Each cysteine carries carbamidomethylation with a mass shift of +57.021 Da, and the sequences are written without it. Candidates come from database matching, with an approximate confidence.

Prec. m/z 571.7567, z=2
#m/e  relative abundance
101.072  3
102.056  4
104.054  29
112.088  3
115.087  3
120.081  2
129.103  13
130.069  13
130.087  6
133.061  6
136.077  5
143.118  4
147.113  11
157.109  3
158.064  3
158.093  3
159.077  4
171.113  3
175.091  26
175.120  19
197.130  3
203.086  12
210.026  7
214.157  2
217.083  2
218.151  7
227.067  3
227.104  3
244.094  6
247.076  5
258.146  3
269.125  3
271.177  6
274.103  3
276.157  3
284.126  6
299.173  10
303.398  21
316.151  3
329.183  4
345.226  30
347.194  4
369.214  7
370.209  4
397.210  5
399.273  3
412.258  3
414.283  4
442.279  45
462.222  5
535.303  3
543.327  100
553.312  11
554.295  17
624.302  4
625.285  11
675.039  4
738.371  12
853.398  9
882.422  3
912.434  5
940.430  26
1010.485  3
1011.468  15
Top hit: MASDLYDEAK, 0.99
Elemental formula: C48H75N11O19S
Calculated monoisotopic mass: 1141.4961 Da
Source protein: MICOS complex subunit (Mic26-27, Q9VEY5)
Cleavage: one end was not made by the enzyme
Residues the ladder does not order: none
Ion assignments:
Imm-E: 102.056
Imm-M: 104.054
y1-H2O: 129.103
y1-NH3: 130.087
Imm-Y: 136.077
y1: 147.113
a2: 175.091
b2: 203.086
y2: 218.151
int. ASD: 274.103
int. SDL: 316.151
y3-H2O: 329.183
y3: 347.194
y4: 462.222
y5: 625.285
y6: 738.371
y7: 853.398
y8: 940.430
y9: 1011.468

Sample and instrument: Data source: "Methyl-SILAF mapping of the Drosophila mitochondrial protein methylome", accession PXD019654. organism=Drosophila melanogaster. Digestion of the proteins employed trypsin. MS/MS fragmentation: HCD.